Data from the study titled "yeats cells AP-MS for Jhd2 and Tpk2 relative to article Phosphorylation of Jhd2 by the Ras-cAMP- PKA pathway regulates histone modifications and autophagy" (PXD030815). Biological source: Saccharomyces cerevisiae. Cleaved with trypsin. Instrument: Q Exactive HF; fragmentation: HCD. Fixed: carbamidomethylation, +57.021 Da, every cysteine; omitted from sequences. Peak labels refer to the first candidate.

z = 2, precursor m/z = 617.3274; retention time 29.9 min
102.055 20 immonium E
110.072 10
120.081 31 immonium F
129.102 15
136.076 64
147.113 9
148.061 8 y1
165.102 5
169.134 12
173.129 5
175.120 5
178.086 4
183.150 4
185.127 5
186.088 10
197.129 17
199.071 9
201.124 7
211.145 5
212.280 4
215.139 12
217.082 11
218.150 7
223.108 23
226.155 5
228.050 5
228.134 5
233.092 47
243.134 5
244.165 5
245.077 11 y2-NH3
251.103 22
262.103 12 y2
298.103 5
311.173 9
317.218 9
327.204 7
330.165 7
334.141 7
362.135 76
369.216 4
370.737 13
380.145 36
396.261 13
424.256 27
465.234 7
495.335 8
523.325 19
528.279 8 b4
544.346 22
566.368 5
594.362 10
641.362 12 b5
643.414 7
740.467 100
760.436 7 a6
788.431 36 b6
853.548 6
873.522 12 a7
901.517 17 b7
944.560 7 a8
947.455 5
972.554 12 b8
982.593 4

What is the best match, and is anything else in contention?
LREEIFIANE, very strong

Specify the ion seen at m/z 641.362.
Peak at m/z 641.362, assigned b5: the first 5 residues (LREEI), charge 1+.

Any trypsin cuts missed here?
1; cleavage was missed after R2.